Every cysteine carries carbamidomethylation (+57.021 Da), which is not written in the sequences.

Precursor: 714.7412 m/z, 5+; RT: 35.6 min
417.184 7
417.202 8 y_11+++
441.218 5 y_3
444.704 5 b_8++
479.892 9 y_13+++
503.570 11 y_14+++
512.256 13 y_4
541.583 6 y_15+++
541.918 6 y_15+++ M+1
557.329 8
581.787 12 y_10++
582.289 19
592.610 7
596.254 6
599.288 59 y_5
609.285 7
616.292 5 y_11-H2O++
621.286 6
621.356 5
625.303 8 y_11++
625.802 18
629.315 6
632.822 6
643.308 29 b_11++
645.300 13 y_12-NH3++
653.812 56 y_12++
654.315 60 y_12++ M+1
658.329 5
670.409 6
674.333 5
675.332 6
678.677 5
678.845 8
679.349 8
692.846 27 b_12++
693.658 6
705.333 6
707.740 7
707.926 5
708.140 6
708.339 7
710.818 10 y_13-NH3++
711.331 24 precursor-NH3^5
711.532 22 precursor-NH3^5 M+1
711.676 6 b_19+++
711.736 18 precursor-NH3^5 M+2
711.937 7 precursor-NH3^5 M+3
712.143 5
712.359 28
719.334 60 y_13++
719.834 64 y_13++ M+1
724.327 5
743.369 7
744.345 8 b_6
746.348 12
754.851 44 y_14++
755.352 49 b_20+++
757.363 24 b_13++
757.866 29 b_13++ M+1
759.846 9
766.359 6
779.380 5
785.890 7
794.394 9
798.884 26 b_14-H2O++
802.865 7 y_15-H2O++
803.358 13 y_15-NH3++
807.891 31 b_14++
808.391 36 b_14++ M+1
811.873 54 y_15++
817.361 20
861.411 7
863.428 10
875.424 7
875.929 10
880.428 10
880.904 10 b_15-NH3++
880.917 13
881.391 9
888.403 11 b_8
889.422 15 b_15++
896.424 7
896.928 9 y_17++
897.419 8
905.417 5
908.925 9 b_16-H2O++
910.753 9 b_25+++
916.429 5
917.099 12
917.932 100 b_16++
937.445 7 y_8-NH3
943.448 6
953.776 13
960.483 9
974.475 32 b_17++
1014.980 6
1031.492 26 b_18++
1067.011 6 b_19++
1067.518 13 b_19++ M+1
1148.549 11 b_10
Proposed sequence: DREITEGSIFHVETYGLNAMGSHANQLSAHER
Posterior probability: 99%
Modified residues: none; Chemical formula: C151H233N47O52S; Monoisotopic mass: 3568.6753 Da; Bonds covered: 19 of 31; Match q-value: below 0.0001

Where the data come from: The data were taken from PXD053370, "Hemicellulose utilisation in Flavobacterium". Sample from Flavobacterium sp. F52. Recorded for this sample: strain: DSM2064 (UW101); material: whole cells; medium: minimal A medium with glucose. enzyme=trypsin. Spectrometer: Orbitrap Fusion.